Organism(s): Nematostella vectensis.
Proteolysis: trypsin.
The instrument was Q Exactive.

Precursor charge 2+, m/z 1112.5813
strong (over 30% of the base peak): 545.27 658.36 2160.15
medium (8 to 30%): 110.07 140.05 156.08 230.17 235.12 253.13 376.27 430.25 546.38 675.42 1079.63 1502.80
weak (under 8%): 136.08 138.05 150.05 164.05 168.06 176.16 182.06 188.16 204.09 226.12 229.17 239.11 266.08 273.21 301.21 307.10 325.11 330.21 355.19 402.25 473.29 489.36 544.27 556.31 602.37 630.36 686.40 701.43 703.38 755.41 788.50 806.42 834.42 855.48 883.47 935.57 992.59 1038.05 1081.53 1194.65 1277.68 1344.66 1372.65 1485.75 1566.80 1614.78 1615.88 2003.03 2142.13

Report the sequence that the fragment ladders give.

The precursor ion (m/z 1112.5813, charge 2+) has a neutral mass of 2223.148 Da.

From a start of water plus a proton (19.018), the y ions read from the C-terminal end:
y1 376.27: +357.25 = K(+229.16)
y2 489.36: +113.09 = L/I
y3 546.38: +57.02 = G
y4 675.42: +129.04 = E
y5 788.50: +113.08 = L/I
y6 935.57: +147.07 = F
y7 992.59: +57.02 = G
y8 1079.63: +87.04 = S
y9 1194.65: +115.02 = D
y 1566.80: +372.15 = possibly W + W
MH+ minus the last y ion: 657.36 = an open gap

From a start of one proton (1.007), the b ions read from the N-terminal end:
b1 301.21: +300.20 = A with the terminal +229.16
b2 430.25: +129.04 = E
b3 545.27: +115.02 = D
b4 658.36: +113.09 = L/I
b5 755.41: +97.05 = P
b6 883.47: +128.06 = Q

The complement of y 1194.65 lies 147.04 from b 883.47: M(+15.99)

Record: peptide [+229.1629]-AEDIPQM[+15.9949]DSGFIEGIK[+229.1629], matched; mass 2223.150 Da, calculated. The masses do not tell L from I, so that choice is not read from the ladders.

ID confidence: 0.99
Peak annotations: 545.27 is b3, 658.36 is b4, 1502.80 is y12-CH4SO, 230.17 is intact tag, 376.27 is y1, 546.38 is y3, 675.42 is y4, 1079.63 is y8, 430.25 is b2, 301.21 is b1, 630.36 is a4, 788.50 is y5, 1081.53 is b8-CH4SO, 1566.80 is y12, 1194.65 is y9, 1277.68 is y10-CH4SO, 883.47 is b6, 1615.88 is y13-CH4SO, 273.21 is a1, 992.59 is y7, 402.25 is a2, 489.36 is y2, 226.12 is internal PQ, 1372.65 is b11-CH4SO, 755.41 is b5, 1614.78 is b13-CH4SO, 855.48 is a6, 935.57 is y6